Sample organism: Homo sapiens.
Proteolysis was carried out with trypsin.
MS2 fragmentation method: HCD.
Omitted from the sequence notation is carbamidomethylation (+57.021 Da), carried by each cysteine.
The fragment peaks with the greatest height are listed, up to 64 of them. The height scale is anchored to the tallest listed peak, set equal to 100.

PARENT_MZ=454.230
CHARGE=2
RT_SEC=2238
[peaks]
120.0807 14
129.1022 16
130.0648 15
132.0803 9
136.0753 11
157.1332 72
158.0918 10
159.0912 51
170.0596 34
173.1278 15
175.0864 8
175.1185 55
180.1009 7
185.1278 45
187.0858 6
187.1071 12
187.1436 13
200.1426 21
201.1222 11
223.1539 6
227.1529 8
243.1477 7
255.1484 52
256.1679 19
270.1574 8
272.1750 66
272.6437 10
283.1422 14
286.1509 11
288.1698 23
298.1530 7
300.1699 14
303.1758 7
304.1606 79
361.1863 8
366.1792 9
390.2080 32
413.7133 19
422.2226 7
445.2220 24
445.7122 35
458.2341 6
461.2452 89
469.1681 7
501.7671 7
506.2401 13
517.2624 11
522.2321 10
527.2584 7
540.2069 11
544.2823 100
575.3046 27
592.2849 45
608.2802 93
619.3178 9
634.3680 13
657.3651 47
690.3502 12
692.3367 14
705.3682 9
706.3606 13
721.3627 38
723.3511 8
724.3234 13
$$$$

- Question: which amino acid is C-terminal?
  Arginine, R.

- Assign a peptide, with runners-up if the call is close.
  1. WLM[+15.9949]ASAGR: highly likely

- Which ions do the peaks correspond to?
  y_6-CH4SO+ at 544.2823 | y_6+ at 608.2802 | y_5+ at 461.2452 | a_2+ at 272.1750 | y_1+ at 175.1185 | immonium W at 159.0912 | y_7-CH4SO+ at 657.3651 | y_7+ at 721.3627 | p-NH3++ at 445.7122 | y_4+ at 390.2080 | p-H2O++ at 445.2220 | b_2+ at 300.1699 | y_3-NH3+ at 286.1509 | y_1-NH3+ at 158.0918 | y_7++ at 361.1863 | y_3+ at 303.1758 | p-CH4SO++ at 422.2226

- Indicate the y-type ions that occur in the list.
  y1, y3, y4, y5, y6 and y7.